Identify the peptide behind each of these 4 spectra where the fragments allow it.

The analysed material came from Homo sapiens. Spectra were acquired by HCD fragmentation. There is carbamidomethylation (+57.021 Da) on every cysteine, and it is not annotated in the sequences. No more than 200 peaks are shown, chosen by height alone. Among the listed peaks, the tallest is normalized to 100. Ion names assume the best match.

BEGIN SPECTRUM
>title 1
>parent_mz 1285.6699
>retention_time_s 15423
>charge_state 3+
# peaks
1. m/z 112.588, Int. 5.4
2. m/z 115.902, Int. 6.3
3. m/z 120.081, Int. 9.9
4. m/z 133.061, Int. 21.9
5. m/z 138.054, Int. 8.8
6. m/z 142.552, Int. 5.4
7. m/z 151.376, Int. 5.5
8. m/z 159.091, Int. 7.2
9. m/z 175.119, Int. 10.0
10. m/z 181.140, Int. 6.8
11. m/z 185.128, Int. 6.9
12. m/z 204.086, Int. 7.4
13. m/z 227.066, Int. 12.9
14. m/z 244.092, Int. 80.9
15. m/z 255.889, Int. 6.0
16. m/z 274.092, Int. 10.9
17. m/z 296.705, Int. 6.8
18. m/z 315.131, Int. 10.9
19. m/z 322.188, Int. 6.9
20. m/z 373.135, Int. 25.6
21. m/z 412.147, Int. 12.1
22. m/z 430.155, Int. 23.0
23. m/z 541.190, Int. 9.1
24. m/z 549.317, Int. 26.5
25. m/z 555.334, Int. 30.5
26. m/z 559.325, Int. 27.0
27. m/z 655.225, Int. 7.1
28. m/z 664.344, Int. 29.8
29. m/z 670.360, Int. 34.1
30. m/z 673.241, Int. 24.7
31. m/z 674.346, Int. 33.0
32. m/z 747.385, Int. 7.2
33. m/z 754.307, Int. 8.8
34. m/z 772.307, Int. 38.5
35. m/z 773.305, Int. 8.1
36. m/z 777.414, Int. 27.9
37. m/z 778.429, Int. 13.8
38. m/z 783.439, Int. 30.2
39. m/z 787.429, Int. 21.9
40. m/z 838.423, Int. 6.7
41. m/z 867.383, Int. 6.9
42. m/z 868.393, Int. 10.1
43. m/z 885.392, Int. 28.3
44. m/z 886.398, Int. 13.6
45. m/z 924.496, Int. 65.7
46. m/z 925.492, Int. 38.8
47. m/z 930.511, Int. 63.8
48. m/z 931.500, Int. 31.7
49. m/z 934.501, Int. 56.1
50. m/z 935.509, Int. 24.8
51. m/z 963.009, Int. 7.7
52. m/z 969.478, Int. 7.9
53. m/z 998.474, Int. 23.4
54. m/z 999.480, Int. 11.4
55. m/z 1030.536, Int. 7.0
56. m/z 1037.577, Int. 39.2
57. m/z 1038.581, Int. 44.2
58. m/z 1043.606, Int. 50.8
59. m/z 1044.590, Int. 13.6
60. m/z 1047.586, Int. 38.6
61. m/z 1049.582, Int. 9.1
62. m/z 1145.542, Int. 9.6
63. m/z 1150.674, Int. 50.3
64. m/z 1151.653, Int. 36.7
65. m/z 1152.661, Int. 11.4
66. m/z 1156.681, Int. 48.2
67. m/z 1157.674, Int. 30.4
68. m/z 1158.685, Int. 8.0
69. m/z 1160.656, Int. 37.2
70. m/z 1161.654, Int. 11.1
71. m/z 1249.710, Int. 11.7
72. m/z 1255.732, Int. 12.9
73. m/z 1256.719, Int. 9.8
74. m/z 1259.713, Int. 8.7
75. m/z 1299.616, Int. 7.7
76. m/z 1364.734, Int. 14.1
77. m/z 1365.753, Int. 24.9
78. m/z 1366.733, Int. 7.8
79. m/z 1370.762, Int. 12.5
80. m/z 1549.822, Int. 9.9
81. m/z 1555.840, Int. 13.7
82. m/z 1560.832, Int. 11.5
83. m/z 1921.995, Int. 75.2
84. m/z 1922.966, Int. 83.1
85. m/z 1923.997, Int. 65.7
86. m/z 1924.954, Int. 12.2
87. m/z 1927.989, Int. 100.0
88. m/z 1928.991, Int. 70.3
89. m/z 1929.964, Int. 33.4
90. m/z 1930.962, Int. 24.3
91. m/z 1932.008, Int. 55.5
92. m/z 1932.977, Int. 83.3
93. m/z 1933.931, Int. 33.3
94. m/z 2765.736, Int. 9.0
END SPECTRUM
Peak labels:
* 1922.966 = y16+
* 924.496 = y7+
* 1150.674 = y9+
* 1038.581 = y8+ 13C
* 1037.577 = y8+
* 925.492 = y7+ 13C
* 664.344 = y5+
* 777.414 = y6+
* 549.317 = y4+
* 1364.734 = y11+
* 1249.710 = y10+
* 175.119 = y1+
* 120.081 = immonium F
* 1549.822 = y13+
* 322.188 = y2+
Best hit: GARARVALTGLTVAEYFRDQ[Deamidated]EGQDVLLFIDNIFR
Reliability: 40%
Also possible: GARARVALTGLTVAEYFRDQEGQDVLLFIDNIFR picked at isotope +1, probability 30%; GARARVALTGLTVAEYFRDQEGQ[Deamidated]DVLLFIDNIFR, probability 20%
Organism: Homo sapiens

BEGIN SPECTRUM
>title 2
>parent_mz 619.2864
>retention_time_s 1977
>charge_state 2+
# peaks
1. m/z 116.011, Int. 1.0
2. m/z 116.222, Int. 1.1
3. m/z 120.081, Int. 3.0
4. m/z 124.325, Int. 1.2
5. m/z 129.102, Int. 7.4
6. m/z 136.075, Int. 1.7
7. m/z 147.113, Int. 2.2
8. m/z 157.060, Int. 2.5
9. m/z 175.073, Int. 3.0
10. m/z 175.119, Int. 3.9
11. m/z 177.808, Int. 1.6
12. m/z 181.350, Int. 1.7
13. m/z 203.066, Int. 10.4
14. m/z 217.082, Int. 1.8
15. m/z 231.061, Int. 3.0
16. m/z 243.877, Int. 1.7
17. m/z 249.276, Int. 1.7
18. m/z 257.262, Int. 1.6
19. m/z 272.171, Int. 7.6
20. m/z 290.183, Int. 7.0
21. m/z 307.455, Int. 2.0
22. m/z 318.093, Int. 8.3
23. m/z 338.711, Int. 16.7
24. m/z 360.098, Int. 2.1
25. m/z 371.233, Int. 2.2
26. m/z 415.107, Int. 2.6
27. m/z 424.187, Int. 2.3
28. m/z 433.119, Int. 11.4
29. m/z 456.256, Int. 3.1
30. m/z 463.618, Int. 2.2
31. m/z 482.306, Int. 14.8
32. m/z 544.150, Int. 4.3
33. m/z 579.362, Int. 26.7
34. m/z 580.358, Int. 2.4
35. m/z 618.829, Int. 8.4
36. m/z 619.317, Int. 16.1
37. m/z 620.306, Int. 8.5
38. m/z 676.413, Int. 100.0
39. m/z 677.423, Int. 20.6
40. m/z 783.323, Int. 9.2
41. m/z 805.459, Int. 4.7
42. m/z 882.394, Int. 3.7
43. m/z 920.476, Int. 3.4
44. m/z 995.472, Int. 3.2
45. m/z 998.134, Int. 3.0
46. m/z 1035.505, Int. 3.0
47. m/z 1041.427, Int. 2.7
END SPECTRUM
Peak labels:
* 676.413 = y6+
* 579.362 = y5+
* 677.423 = y6+ 13C
* 338.711 = y6++
* 482.306 = y4+
* 433.119 = b4+
* 203.066 = b2+
* 318.093 = b3+
* 272.171 = y2+
* 290.183 = y5++
* 805.459 = y7+
* 544.150 = b5-H2O+
* 175.119 = y1+
* 920.476 = y8+
* 175.073 = a2+
* 1035.505 = y9+
* 231.061 = DD internal
* 415.107 = b4-H2O+
Best hit: SDDDEPPPLPR
Reliability: 99%
Also possible: none close
Organism: Homo sapiens

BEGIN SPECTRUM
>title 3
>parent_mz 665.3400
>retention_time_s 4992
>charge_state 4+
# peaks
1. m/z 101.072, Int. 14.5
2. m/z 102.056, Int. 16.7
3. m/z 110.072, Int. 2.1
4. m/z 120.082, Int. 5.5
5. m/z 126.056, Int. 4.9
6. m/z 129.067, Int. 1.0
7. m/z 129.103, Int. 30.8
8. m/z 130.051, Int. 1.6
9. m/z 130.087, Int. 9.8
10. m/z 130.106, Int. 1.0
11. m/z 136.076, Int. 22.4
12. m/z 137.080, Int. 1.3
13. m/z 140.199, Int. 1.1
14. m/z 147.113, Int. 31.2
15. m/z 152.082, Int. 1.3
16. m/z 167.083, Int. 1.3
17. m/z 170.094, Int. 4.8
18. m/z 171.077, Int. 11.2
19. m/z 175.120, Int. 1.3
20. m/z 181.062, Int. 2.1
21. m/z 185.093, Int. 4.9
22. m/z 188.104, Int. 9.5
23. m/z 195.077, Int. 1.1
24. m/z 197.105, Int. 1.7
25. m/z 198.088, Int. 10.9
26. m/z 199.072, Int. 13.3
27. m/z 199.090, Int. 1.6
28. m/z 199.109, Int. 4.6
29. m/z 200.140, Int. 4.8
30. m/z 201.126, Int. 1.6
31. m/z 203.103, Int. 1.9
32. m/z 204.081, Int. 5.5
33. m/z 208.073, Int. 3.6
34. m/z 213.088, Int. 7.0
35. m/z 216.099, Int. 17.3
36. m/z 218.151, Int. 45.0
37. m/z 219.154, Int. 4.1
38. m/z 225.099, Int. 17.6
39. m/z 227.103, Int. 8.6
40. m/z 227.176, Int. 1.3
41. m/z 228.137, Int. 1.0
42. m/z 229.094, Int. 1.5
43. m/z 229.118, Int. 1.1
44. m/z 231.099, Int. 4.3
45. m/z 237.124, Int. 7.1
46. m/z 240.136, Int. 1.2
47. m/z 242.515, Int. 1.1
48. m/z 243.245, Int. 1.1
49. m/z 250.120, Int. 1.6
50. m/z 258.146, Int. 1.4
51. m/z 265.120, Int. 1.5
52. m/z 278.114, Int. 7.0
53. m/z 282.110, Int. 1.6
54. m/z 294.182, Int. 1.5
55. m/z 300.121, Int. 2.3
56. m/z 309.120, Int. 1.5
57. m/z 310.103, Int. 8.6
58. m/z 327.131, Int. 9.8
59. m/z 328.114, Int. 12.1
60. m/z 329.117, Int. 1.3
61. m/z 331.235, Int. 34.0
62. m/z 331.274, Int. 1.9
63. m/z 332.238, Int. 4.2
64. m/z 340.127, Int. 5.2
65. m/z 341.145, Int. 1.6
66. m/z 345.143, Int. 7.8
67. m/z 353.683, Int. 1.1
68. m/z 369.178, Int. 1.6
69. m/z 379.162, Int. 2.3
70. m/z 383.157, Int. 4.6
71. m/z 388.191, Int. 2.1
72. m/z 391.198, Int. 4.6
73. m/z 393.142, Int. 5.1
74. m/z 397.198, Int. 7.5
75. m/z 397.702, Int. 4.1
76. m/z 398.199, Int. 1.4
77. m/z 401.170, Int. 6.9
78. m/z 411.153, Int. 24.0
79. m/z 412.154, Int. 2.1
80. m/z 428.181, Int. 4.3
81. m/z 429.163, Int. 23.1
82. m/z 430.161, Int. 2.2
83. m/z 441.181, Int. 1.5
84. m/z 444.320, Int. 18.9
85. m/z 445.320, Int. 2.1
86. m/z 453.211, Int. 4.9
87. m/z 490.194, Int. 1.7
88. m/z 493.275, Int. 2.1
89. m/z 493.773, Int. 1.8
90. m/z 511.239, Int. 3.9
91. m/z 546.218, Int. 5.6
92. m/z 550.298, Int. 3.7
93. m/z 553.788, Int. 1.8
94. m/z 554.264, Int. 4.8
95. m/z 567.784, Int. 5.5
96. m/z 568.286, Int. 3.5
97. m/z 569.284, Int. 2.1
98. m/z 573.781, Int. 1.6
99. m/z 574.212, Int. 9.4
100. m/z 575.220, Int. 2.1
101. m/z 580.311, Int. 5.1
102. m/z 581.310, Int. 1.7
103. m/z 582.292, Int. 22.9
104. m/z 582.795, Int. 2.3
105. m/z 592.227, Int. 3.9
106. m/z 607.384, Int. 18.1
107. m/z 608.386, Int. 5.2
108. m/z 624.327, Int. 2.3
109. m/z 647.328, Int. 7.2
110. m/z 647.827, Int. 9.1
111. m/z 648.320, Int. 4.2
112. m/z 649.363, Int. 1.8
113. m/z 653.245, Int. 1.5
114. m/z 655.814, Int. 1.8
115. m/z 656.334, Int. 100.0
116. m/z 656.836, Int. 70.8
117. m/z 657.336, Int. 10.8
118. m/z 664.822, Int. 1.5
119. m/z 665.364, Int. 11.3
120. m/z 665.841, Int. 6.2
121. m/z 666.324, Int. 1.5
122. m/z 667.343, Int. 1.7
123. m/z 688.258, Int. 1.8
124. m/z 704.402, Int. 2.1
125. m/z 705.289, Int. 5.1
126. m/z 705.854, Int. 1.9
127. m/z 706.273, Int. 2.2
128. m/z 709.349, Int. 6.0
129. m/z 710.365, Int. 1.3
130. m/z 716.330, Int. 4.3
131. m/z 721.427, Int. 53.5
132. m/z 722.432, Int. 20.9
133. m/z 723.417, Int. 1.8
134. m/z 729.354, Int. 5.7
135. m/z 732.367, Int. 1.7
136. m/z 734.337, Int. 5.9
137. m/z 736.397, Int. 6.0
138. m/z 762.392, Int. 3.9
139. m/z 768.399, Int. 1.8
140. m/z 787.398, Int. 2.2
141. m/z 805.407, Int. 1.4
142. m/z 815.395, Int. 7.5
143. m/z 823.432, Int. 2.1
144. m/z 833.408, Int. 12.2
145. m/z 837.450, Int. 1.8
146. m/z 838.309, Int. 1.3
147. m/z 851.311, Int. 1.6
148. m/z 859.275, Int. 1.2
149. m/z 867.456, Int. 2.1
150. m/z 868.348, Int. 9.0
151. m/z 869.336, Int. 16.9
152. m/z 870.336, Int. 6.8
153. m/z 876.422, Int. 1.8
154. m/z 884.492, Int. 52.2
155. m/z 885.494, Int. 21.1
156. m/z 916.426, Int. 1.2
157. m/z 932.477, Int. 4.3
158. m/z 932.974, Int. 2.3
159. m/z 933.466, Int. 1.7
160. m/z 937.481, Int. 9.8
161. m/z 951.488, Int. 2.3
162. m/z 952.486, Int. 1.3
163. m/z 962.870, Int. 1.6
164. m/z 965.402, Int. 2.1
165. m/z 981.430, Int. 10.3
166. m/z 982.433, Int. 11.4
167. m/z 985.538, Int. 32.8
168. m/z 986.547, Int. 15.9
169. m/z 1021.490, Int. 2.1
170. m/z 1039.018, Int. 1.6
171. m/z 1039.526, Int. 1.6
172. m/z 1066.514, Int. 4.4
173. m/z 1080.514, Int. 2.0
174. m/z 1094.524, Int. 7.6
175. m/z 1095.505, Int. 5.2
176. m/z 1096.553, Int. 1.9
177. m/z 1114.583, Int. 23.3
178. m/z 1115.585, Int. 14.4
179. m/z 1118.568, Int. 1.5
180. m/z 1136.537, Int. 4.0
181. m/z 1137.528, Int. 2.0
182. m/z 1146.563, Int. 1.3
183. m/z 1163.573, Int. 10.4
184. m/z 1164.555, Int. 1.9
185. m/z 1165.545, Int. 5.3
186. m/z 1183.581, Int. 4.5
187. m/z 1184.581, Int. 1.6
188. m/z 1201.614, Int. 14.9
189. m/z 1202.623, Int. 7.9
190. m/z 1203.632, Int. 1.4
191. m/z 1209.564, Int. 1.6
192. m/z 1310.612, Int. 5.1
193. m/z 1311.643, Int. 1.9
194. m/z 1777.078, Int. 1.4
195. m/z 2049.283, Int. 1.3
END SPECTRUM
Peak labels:
* 656.334 = y11-H2O++
* 656.836 = y11-H2O++ 13C
* 721.427 = y6+
* 884.492 = y7+
* 218.151 = y2+
* 331.235 = y3+
* 985.538 = y8+
* 147.113 = y1+
* 129.103 = y1-H2O+
* 1114.583 = y9+
* 136.076 = immonium Y
* 885.494 = y7+ 13C
* 722.432 = y6+ 13C
* 444.320 = y4+
* 607.384 = y5+
* 216.099 = QS internal
* 102.056 = immonium E
* 986.547 = y8+ 13C
* 1201.614 = y10+
* 101.072 = immonium Q
* 1115.585 = y9+ 13C
* 198.088 = QS-H2O internal
* 657.336 = y11-H2O++ 13C2
* 327.131 = QSE-H2O internal
* 130.087 = y1-NH3+
* 188.104 = QS-CO internal
* 1202.623 = y10+ 13C
* 345.143 = QSE internal
* 237.124 = TY-CO internal
* 278.114 = YN internal
* 213.088 = ET-H2O internal
* 608.386 = y5+ 13C
* 200.140 = y2-H2O+
* 554.264 = YNYL internal
* 391.198 = NYL internal
* 231.099 = ET internal
* 332.238 = y3+ 13C
* 219.154 = y2+ 13C
* 379.162 = TYN internal
* 704.402 = y6-NH3+
* 493.275 = y8++
* 445.320 = y4+ 13C
* 203.103 = ET-CO internal
* 493.773 = y8++ 13C
* 199.090 = QS-H2O internal 13C
* 201.126 = y2-NH3+
* 250.120 = YN-CO internal
* 265.120 = TY internal
* 441.181 = YNY internal
* 1203.632 = y10+ 13C2
* 227.176 = b2+
* 137.080 = immonium Y 13C
* 229.118 = ID internal
* 130.106 = y1-H2O+ 13C
Best hit: ILGMEGTIDRSRQSETYNYLLAK
Reliability: 90%
Also possible: none close
Organism: Homo sapiens

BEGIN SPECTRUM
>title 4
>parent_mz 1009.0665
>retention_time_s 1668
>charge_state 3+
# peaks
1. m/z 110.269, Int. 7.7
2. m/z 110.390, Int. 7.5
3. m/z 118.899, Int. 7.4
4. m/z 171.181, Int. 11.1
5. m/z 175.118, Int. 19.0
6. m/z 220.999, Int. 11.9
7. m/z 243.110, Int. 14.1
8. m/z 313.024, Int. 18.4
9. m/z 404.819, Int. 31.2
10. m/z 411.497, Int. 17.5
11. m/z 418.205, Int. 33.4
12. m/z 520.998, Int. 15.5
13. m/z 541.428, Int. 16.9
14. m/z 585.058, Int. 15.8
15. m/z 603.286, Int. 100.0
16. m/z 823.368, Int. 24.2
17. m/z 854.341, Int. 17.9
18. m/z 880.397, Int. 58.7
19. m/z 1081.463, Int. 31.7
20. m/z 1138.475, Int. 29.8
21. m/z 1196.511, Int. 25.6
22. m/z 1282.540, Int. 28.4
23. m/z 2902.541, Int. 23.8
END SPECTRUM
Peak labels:
* 603.286 = y5+
* 880.397 = y8+
* 418.205 = y3+
* 1081.463 = y11+
* 1138.475 = y12+
* 1282.540 = y14+
* 823.368 = y7+
* 175.118 = y1+
* 243.110 = NQ internal
Best hit: QSSMSSGGGSGGGYGNQDQSGGGGSGGYGQQDR picked at isotope +1
Reliability: 55%
Also possible: QSSMSSGGGSGGGYGN[Deamidated]QDQSGGGGSGGYGQQDR, probability 10%; Q[Deamidated]SSMSSGGGSGGGYGNQDQSGGGGSGGYGQQDR, probability 10%; QSSMSSGGGSGGGYGNQDQ[Deamidated]SGGGGSGGYGQQDR, probability 5%; something unlisted, probability 20%
Organism: Homo sapiens